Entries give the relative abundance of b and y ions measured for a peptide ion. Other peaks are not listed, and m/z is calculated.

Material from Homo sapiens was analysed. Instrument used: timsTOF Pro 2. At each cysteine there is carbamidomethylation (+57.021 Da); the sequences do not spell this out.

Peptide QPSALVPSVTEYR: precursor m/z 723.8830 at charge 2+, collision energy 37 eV
338.182  100 [y2]
497.272  77 [b5]
596.340  55 [b6]
754.373  51 [y6]
851.426  67 [y7]
950.494  54 [y8]
1063.578  70 [y9]
1134.615  33 [y10]

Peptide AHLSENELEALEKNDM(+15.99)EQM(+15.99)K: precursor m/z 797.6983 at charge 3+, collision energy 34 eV
209.103  62 [b2]
322.187  54 [b3]
528.228  83 [y8++]
652.305  35 [b6]
684.810  70 [y11++]
781.348  30 [b7]
805.874  65 [y13++]
813.312  33 [y6]
894.432  18 [b8]
927.355  62 [y7]
927.416  46 [y15++]
985.444  56 [b17++]
991.938  81 [y16++]
1023.474  44 [b9]
1035.454  54 [y17++]
1049.473  20 [b18++]
1091.996  100 [y18++]
1094.511  65 [b10]
1184.492  4 [y9]
1297.576  19 [y10]

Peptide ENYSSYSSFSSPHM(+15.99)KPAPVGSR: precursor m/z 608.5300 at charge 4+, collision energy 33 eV
515.294  73 [y5]
596.816  54 [y11++]
640.332  30 [y12++]
683.383  41 [y7]
683.848  60 [y13++]
757.383  56 [y14++]
811.478  49 [y8]
844.415  100 [y16++]
958.514  34 [y9]

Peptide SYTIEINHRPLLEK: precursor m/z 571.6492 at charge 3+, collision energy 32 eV
251.103  48 [b2]
276.155  43 [y2]
300.192  2 [y5++]
352.150  5 [b3]
378.242  63 [y6++]
389.239  15 [y3]
446.772  55 [y7++]
465.234  21 [b4]
502.324  20 [y4]
503.793  31 [y8++]
560.335  46 [y9++]
599.376  30 [y5]
606.312  20 [b10++]
624.857  81 [y10++]
681.399  84 [y11++]
707.361  36 [b6]
731.922  100 [y12++]
755.477  26 [y6]
813.454  31 [y13++]
892.536  21 [y7]
1006.579  18 [y8]
1119.663  8 [y9]
1248.706  17 [y10]

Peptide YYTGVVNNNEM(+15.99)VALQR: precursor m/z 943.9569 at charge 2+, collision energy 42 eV
303.178  63 [y2]
416.262  38 [y3]
428.182  40 [b3]
487.299  4 [y4]
584.271  62 [b5]
683.340  100 [b6]
797.383  37 [b7]
862.445  28 [y7]
911.426  52 [b8]
1204.574  16 [y10]
1303.642  50 [y11]
1584.736  4 [b14]

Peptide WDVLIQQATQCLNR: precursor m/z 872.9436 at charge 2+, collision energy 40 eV
289.162  100 [y2]
302.114  65 [b2]
401.182  80 [b3]
402.246  44 [y3]
514.266  100 [b4]
562.277  51 [y4]
627.350  50 [b5]
690.335  49 [y5]
755.409  42 [b6]
791.383  49 [y6]
862.420  79 [y7]
883.467  33 [b7]
954.504  33 [b8]
990.479  59 [y8]
1118.537  29 [y9]
1231.621  36 [y10]
1344.705  24 [y11]

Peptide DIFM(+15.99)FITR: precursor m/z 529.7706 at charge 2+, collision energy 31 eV
276.167  100 [y2]
523.222  72 [b4]
536.319  49 [y4]
683.354  73 [y5]
830.423  68 [y6]

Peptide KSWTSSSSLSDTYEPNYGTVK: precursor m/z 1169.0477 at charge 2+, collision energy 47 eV
567.314  82 [y5]
677.325  100 [b6]
764.357  83 [b7]
778.409  61 [y7]
851.389  84 [b8]
964.473  67 [b9]
1166.532  72 [b11]
1171.563  71 [y10]
1559.686  76 [b14]

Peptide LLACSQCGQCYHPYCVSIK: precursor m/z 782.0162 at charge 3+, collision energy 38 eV
227.175  89 [b2]
298.213  61 [b3]
446.297  69 [y4]
545.275  52 [b5]
606.328  51 [y5]
663.802  25 [y10++]
756.342  44 [y12++]
769.391  31 [y6]
836.357  100 [y13++]
866.444  42 [y7]
900.387  18 [y14++]
943.903  44 [y15++]
1003.503  28 [y8]
1023.918  49 [y16++]
1059.437  61 [y17++]
1178.475  35 [b10]